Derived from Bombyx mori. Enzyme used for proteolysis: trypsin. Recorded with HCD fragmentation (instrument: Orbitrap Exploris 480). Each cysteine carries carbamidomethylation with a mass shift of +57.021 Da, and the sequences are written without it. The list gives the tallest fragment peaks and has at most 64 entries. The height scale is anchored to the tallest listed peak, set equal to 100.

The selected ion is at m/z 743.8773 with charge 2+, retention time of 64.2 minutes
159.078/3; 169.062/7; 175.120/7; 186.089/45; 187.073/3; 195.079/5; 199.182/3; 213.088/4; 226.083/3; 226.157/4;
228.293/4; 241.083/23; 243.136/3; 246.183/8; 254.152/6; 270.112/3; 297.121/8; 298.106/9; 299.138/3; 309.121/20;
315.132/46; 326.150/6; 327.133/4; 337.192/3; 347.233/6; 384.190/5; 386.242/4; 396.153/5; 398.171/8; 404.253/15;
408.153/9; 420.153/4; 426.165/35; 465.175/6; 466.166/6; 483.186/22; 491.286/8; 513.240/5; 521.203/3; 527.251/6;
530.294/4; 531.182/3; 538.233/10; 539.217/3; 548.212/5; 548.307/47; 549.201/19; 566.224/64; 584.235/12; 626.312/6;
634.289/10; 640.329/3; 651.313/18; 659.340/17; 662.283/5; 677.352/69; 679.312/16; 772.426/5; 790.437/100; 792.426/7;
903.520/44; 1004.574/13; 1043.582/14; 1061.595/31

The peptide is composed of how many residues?
It contains 15 residues.

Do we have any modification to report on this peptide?
Yes, it carries cyclisation to pyroglutamate on the N-terminus.

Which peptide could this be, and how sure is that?
#1 (-17.03)-QEGQGTIIEGSGTVK - 0.99

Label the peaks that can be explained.
159.078 int GT, 169.062 int EG-H2O, 186.089 int GQ, 187.073 int EG, 213.088 a2, 241.083 b2, 243.136 int IE, 246.183 y2, 270.112 a3, 297.121 int EGQ-H2O, 298.106 b3, 315.132 int EGQ, 347.233 y3, 386.242 y4-H2O, 398.171 a4, 404.253 y4, 408.153 b4-H2O, 426.165 b4, 465.175 b5-H2O, 483.186 b5, 491.286 y5, 530.294 y6-H2O, 548.307 y6, 566.224 b6-H2O, 584.235 b6, 659.340 y7-H2O, 677.352 y7, 679.312 b7-H2O, 772.426 y8-H2O, 790.437 y8, 903.520 y9, 1004.574 y10, 1043.582 y11-H2O, 1061.595 y11

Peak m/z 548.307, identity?
m/z 548.307 is labelled y6, which refers to the last 6 residues (GSGTVK), charge 1+.

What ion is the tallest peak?
The peak at m/z 790.437 is assigned to y8, which represents the last 8 residues (IEGSGTVK), charge 1+.